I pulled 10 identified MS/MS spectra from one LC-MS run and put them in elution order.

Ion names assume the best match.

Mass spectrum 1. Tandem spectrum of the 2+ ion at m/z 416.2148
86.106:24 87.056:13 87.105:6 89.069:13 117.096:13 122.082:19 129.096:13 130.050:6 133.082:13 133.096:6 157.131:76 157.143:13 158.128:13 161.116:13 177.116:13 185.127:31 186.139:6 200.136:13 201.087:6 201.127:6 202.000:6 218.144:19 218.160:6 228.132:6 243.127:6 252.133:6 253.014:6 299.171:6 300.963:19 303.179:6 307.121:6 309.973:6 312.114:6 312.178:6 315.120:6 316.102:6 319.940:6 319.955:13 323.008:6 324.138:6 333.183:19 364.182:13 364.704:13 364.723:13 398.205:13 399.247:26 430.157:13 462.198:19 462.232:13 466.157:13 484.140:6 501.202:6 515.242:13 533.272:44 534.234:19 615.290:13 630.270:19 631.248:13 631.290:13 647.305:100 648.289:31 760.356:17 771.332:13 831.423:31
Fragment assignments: 218.14 y_2 +AK, 333.18 y_3 +D, 462.23 y_4 +E, 533.27 y_5 +A, 647.31 y_6 +N, 760.36 y_7 +L, 185.13 b_2 +AL, 299.17 b_3 +N, 201.13 y_2-17, 515.24 y_5-18, 630.27 y_6-17, 157.13 a_2, 831.42 parent, 430.16 int. NAED, 87.06 imm. N
Interpretation: ALNAEDAK (0.99)
Molecular formula: C34H58N10O14; Backbone bonds with an ion: 6 of 7; Order not shown by the fragments: A7-K8

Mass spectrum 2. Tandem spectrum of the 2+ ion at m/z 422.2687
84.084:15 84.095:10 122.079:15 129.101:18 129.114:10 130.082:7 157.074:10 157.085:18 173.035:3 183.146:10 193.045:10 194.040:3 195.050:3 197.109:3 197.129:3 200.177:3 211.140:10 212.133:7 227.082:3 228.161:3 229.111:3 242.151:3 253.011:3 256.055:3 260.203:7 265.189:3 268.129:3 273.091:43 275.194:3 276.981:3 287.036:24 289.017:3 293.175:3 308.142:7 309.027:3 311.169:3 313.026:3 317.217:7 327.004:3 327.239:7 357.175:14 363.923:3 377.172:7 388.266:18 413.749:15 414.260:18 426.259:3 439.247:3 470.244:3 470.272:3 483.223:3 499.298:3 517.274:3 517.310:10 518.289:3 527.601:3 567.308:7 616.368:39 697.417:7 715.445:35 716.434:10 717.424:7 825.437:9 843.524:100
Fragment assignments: 260.20 y_2 +IK, 317.22 y_3 +G, 388.27 y_4 +A, 517.31 y_5 +E, 616.37 y_6 +V, 715.45 y_7 +V, 327.24 b_3 +KVV, 697.42 b_7, 129.10 y_1-18, 130.08 y_1-17, 499.30 y_5-18, 211.14 b_2-17, 439.25 b_4-17, 567.31 b_6-17, 200.18 a_2, 413.75 parent-17^2, 242.15 int. AGI, 357.18 int. VEAG, 84.08 imm. K-17
Interpretation: KVVEAGIK (0.99)
Molecular formula: C38H70N10O11; Backbone bonds with an ion: 7 of 7; Order not shown by the fragments: none

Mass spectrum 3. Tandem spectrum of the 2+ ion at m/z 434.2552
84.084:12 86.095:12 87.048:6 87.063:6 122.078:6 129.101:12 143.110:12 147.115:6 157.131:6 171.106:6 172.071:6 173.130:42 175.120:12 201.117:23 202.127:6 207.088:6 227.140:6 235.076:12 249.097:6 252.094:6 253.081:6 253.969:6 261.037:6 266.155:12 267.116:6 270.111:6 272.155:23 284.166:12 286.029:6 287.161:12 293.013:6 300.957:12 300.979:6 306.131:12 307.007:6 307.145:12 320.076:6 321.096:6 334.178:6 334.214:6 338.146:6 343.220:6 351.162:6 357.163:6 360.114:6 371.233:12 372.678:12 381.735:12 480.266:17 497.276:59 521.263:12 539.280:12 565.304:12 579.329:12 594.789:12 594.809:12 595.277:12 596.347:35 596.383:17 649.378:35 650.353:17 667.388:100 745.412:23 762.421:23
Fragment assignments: 147.12 y_1 +K, 284.17 y_2 +H, 497.28 y_4 +VN, 596.35 y_5 +V, 667.39 y_6 +A, 201.12 b_2 +SL, 272.16 b_3 +A, 371.23 b_4 +V, 129.10 y_1-18, 266.16 y_2-18, 480.27 y_4-17, 579.33 y_5-17, 650.35 y_6-17, 173.13 a_2, 86.10 imm. L/I
Interpretation: SLAVVNHK (0.99)
Molecular formula: C38H66N12O11; Backbone bonds with an ion: 5 of 7; Order not shown by the fragments: S1-L2, V5-N6

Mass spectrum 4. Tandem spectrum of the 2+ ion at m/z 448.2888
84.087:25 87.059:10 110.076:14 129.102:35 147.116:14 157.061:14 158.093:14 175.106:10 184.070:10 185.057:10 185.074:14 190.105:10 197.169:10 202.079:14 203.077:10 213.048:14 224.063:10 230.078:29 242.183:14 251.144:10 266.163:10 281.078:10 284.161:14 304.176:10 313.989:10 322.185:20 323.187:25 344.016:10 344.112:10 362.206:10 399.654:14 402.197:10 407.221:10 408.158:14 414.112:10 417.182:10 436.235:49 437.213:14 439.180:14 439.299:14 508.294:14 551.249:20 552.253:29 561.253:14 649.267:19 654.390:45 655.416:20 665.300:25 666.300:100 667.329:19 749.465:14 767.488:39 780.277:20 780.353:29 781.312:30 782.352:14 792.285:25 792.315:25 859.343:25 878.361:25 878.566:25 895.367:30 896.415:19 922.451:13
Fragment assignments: 147.12 y_1 +K, 284.16 y_2 +H, 654.39 y_6, 767.49 y_7 +I, 242.18 b_2 +KI, 749.47 b_7, 129.10 y_1-18, 266.16 y_2-18, 439.30 parent-18^2
Interpretation: KITGVLHK (0.90)
Molecular formula: C41H74N12O10; Backbone bonds with an ion: 4 of 7; Order not shown by the fragments: T3-L6

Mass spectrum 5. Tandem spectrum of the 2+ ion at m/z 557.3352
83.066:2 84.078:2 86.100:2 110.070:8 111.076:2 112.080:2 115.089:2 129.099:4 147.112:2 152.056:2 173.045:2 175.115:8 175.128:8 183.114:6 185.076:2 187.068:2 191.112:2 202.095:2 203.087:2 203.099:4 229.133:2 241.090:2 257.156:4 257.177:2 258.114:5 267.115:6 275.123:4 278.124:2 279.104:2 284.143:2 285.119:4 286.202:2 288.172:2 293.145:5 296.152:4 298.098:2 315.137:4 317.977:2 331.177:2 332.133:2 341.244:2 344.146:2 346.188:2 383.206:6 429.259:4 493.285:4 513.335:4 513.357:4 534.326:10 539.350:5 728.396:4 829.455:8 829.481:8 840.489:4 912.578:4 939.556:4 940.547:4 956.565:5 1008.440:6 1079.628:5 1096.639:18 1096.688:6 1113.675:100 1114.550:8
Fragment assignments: 175.12 y_1 +R, 534.33 y_4 +FLV, 728.40 y_6 +HG, 829.48 y_7 +T, 493.29 y_8^2 +R, 840.49 b_7, 939.56 b_8 +V, 257.16 y_2-17, 84.08 imm. K-17, 110.07 imm. H, 940.55 b_8 isotope
Interpretation: KRTHGFLVR (0.90)
Molecular formula: C50H84N18O11; Backbone bonds with an ion: 6 of 8; Order not shown by the fragments: H4-G5, F6-L7

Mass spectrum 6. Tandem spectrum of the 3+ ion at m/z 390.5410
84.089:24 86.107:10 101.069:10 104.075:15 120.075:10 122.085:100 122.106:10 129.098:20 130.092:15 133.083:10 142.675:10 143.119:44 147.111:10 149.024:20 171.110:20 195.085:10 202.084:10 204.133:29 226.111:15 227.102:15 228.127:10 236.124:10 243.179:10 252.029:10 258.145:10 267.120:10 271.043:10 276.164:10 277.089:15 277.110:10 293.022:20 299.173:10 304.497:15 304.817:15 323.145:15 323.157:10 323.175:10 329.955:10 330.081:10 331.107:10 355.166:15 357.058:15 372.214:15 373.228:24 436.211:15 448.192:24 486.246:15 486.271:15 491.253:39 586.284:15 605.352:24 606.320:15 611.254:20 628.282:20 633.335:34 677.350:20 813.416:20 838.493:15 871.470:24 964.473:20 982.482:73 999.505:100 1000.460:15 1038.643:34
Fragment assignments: 147.11 y_1 +K, 372.21 y_3 +PQ, 606.32 y_5 +AY, 677.35 y_6 +A, 871.47 y_8 +GH, 436.21 y_8^2, 999.51 y_9 +Q, 171.11 b_2 +GI, 299.17 b_3 +Q, 129.10 y_1-18, 258.15 y_2-17, 982.48 y_9-17, 143.12 a_2, 323.15 int. QGH, 101.07 imm. Q
Interpretation: GIQGHAAYPQK (0.99)
Molecular formula: C52H80N16O15; Backbone bonds with an ion: 6 of 10; Order not shown by the fragments: G1-I2, G4-H5, A7-Y8, P9-Q10

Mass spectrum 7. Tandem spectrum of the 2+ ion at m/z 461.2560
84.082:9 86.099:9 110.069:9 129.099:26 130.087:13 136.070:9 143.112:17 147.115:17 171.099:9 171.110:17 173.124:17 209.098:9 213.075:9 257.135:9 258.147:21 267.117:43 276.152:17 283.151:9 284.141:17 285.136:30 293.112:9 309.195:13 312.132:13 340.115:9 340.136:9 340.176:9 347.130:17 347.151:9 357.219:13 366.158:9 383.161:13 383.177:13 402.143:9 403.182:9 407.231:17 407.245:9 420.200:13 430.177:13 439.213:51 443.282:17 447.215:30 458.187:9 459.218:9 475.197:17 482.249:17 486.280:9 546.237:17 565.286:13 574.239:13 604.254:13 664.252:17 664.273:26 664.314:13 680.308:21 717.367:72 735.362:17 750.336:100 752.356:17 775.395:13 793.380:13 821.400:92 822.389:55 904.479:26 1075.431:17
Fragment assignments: 147.12 y_1 +K, 407.23 y_3 +PY, 565.29 y_5 +GT, 283.15 y_5^2, 680.31 y_6 +D, 793.38 y_7 +L, 357.22 b_3 +KLD, 258.15 b_5^2 +GT, 775.40 b_7 +PY, 129.10 y_1-18, 130.09 y_1-17, 340.18 b_3-17, 84.08 imm. K-17, 86.10 imm. L/I
Interpretation: KLDGTPYK (0.90)
Molecular formula: C42H68N10O13; Backbone bonds with an ion: 5 of 7; Order not shown by the fragments: G4-T5, P6-Y7

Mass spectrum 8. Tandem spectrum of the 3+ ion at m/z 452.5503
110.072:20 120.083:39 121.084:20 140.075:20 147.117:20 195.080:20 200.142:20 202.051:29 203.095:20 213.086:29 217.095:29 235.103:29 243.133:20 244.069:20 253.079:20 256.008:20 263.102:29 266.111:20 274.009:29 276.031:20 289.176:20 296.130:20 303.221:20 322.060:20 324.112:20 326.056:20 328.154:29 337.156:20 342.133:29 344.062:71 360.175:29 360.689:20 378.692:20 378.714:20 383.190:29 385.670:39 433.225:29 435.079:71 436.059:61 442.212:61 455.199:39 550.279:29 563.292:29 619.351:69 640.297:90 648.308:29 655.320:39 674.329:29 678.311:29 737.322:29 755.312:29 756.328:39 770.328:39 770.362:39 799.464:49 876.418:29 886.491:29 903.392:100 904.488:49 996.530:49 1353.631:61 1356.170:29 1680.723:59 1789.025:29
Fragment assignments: 147.12 y_1 +K, 655.32 y_5, 328.15 y_5^2, 770.33 y_6 +D, 385.67 y_6^2, 442.21 y_7^2 +I, 996.53 y_8 +L, 563.29 y_9^2 +E, 433.23 y_7-18^2, 213.09 b_2-18, 342.13 b_3-18, 455.20 b_4-18, 203.10 a_2, 110.07 imm. H
Interpretation: ETELIDHQQDK (0.99)
Molecular formula: C56H90N16O23; Backbone bonds with an ion: 6 of 10; Order not shown by the fragments: E1-T2, H7-D10

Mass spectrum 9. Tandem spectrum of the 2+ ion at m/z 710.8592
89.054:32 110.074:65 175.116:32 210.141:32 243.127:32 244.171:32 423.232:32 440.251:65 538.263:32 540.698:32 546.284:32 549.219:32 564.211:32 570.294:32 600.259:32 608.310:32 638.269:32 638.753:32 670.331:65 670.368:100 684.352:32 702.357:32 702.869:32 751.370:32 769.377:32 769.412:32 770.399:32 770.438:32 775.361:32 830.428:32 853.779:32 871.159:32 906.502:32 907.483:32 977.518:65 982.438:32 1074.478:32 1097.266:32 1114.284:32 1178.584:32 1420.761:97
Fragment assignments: 175.12 y_1 +R, 440.25 y_4 +PPA, 670.37 y_6 +TE, 769.41 y_7 +V, 906.50 y_8 +H, 977.52 y_9 +A, 546.28 y_10^2 +N, 1178.58 y_11 +S, 243.13 b_2 +LE, 751.37 b_7, 423.23 y_4-17, 702.36 parent-17^2, 110.07 imm. H, 702.87 parent-17^2 isotope
Interpretation: LESNAHVTEPPAR (0.99)
Molecular formula: C60H97N19O21; Backbone bonds with an ion: 8 of 12; Order not shown by the fragments: L1-E2, T8-E9, P10-A12

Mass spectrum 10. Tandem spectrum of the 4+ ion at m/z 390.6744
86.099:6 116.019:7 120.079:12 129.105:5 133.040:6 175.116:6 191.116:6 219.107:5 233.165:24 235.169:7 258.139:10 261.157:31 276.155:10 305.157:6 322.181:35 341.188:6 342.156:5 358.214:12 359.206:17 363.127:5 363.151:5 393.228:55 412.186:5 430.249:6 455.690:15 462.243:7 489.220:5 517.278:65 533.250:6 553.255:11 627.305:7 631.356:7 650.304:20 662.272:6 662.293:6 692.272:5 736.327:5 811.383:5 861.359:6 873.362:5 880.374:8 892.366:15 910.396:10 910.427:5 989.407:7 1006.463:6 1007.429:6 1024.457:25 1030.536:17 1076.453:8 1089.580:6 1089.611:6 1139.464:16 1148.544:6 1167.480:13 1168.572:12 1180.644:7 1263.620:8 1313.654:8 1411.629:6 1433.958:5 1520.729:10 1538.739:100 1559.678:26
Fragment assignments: 175.12 y_1 +R, 322.18 y_2 +F, 393.23 y_3 +A, 553.26 y_4 +C[Carbamidomethyl], 650.30 y_5 +P, 219.11 b_2 +FA, 736.33 b_6, 412.19 b_7^2 +S, 910.40 b_8 +S, 455.69 b_8^2, 1007.43 b_9 +P, 1167.48 b_10 +C[Carbamidomethyl], 662.29 y_11-18^2, 892.37 b_8-18, 989.41 b_9-18, 191.12 a_2, 305.16 a_3, 1139.46 a_10, 1559.68 parent, 120.08 imm. F, 133.04 imm. C(cam)
Interpretation: FANEHHSSPC[Carbamidomethyl]AFR (0.99)
Molecular formula: C67H94N22O20S; Backbone bonds with an ion: 8 of 12; Order not shown by the fragments: F1-A2, N3-H6

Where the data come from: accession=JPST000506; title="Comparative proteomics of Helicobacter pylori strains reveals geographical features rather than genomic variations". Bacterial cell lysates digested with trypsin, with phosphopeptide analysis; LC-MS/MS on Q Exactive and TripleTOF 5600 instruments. Enzyme: trypsin.